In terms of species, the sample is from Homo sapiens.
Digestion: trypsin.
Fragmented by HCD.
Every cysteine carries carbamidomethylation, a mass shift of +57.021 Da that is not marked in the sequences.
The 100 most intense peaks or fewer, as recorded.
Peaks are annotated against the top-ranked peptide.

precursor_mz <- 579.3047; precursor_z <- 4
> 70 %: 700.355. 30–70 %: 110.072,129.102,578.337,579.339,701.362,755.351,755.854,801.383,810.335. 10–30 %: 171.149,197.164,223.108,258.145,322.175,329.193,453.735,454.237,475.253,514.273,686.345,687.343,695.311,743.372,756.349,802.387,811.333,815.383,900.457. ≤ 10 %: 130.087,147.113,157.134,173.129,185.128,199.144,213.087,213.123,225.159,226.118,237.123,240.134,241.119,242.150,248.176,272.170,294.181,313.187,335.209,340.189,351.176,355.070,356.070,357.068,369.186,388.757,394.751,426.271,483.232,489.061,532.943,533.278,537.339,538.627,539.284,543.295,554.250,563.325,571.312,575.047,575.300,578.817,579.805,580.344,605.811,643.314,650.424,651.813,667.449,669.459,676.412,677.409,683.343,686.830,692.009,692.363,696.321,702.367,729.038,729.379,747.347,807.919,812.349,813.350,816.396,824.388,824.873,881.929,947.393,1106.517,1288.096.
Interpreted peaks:
147.113: y1
475.253: y4
700.355: y6
815.383: y7
755.351: y13^2
729.038: y19^3
667.449: b6
538.627: b14^3
129.102: y1-H2O
130.087: y1-NH3
258.145: y2-H2O
683.343: y6-NH3
225.159: b2-NH3
537.339: b5-NH3
650.424: b6-NH3
313.187: internal-ALQ
369.186: internal-PDR
426.271: internal-LALQ
483.232: internal-PDRN
695.311: internal-PDRNPD
110.072: H immonium
701.362: y6+i
702.367: y6+2i
729.379: y19^3+i
755.854: y13^2+i
756.349: y13^2+2i
Possible identities: {"KLALQLHPDRNPDDPQAQEK isolated at M+1": "high"}
Modified residues: none
Chemical formula: C99H161N31O33
Bonds covered: 7 of 19
Protein's organism: Homo sapiens
Neutral mass: 2313.190 Da (M+1 peak)